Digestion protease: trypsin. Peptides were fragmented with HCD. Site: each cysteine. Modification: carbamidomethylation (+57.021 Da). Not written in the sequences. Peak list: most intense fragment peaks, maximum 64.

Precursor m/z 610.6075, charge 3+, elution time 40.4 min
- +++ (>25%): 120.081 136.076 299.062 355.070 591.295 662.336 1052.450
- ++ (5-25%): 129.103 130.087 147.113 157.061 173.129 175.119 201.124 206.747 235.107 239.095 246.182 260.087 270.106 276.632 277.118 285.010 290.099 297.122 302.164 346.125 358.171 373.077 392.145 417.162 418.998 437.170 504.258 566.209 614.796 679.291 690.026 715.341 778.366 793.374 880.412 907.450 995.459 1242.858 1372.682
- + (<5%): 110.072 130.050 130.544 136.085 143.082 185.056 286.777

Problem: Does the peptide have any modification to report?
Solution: The answer is no.

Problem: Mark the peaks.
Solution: [(662.336, "y6"), (591.295, "y5"), (1052.450, "y10"), (120.081, "immonium F"), (793.374, "y7"), (246.182, "y2"), (880.412, "y8"), (147.113, "y1"), (392.145, "internal DFE"), (504.258, "y4"), (129.103, "y1-H2O"), (679.291, "b6"), (277.118, "internal FE"), (437.170, "internal SSDF"), (201.124, "b2"), (417.162, "internal ASEE"), (173.129, "a2"), (290.099, "internal SSD"), (778.366, "b7"), (346.125, "internal SEE"), (260.087, "internal GDS"), (130.087, "y1-NH3")]

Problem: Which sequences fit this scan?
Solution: ISSDFEVGDSMASEEVK (confident, 99%)